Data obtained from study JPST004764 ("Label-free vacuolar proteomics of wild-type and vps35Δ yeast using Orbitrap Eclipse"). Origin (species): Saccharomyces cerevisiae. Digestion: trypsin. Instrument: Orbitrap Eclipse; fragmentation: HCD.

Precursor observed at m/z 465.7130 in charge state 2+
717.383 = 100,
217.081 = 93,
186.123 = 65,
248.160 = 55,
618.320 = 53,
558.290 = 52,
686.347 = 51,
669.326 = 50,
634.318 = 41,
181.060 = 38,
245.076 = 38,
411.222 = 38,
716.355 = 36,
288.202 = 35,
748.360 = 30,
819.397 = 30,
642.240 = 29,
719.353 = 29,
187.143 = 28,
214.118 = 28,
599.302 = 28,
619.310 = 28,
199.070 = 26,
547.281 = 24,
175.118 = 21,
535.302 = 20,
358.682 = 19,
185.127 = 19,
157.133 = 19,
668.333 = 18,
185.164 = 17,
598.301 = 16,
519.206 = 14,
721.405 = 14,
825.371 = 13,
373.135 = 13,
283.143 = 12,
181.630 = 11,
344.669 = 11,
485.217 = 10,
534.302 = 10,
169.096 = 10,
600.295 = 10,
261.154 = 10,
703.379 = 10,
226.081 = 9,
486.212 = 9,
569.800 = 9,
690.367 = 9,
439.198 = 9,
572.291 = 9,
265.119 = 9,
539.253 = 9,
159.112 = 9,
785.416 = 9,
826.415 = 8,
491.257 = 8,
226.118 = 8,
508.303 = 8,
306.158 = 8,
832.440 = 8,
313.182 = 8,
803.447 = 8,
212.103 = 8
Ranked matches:
1) DEQFYTK | 90%
Modified residues: none
Calculated mass: 929.4131 Da
Matched intensity: 28%
Bond coverage: 4 of 6
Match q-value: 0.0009
Protein match: 26S proteasome regulatory subunit RPN2 (RPN2, P32565)
Residues: 120-126
Protein's organism: Saccharomyces cerevisiae
Neutral mass: 929.411 Da
Stretches of unproven order: D1-E2, T6-K7
Identified fragments: 217.081 a2, 248.160 y2, 558.290 y4, 686.347 y5, 669.326 y5-NH3, 245.076 b2, 411.222 y3, 668.333 y5-H2O, 373.135 b3, 439.198 QFY internal